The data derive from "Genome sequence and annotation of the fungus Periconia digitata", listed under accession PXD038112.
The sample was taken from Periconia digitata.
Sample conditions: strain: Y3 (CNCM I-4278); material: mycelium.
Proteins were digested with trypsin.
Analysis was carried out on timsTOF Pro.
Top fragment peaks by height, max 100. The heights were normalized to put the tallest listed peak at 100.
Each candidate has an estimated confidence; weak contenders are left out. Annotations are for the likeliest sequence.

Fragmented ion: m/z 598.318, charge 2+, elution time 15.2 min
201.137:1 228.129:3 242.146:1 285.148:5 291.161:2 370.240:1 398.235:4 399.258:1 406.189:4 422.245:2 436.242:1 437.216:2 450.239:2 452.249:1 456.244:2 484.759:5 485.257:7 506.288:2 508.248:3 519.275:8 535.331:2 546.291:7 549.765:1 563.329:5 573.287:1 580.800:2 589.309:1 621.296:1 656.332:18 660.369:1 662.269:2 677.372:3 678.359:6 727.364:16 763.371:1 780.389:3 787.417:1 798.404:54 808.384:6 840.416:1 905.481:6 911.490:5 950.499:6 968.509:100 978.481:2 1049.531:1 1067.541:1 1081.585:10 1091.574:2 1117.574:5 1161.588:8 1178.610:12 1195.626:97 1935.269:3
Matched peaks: 228.129 b2; 242.146 int(GIA); 285.148 b3; 291.161 y3; 370.240 a4; 398.235 b4; 406.189 y4; 452.249 b5-17; 456.244 y9(2+); 484.759 y10(2+); 519.275 y5; 589.309 p-18(2+); 656.332 y6; 677.372 b7; 727.364 y7; 780.389 y8-18; 798.404 y8; 905.481 b9; 911.490 y9; 950.499 y10-18; 968.509 y10; 1049.531 b11; 1081.585 y11
Plausible peptides:
1) NIGIAAHIDSGK, probability 0.99
Modified residues: none; Molecular formula: C51H86N16O17; Explained intensity: 58%; Bonds covered: 10 of 11; Protein: Elongation factor G, mitochondrial (MEF1, A0A9W4UIY5); Location: 104-115; Neutral mass: 1194.621 Da; Order taken from the database: S10-G11